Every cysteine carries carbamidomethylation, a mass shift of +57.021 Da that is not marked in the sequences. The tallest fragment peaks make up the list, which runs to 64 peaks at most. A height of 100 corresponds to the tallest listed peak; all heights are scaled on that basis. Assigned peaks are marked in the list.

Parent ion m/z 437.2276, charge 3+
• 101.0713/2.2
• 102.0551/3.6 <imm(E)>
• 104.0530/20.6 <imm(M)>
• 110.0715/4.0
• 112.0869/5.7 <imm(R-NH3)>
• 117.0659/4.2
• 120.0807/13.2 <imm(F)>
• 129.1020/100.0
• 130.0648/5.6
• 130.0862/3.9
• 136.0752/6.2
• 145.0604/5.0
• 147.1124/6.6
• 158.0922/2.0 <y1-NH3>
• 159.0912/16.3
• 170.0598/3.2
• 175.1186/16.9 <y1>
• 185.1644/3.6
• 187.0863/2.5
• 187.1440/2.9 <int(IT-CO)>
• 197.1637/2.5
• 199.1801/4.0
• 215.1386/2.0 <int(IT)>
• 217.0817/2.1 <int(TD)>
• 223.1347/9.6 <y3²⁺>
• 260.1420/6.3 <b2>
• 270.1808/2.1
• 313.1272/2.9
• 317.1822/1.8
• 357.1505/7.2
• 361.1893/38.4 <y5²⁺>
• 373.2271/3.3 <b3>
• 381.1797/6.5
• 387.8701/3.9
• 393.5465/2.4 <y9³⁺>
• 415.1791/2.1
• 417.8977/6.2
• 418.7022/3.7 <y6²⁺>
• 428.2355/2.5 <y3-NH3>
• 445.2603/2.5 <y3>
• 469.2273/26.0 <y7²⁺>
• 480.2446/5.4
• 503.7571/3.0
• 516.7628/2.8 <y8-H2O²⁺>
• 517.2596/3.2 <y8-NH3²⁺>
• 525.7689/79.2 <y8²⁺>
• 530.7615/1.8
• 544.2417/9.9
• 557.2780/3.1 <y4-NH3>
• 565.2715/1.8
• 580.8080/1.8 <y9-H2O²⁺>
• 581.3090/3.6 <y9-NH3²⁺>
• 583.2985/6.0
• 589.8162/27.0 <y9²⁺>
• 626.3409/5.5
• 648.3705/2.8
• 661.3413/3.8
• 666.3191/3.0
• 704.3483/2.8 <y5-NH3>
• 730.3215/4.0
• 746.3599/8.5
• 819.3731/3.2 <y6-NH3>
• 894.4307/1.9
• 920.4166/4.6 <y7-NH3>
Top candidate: MKITDFENRR (high)
Modifications: none
Calculated monoisotopic mass: 1308.6609 Da
Precursor error: +0.1 ppm
Bond coverage: 7 of 9

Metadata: The origin of the sample is Homo sapiens. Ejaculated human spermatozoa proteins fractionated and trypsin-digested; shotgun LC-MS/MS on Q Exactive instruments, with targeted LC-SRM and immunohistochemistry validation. The sample: material: ejaculated spermatozoa. The protease here was trypsin. The fragments were produced by HCD.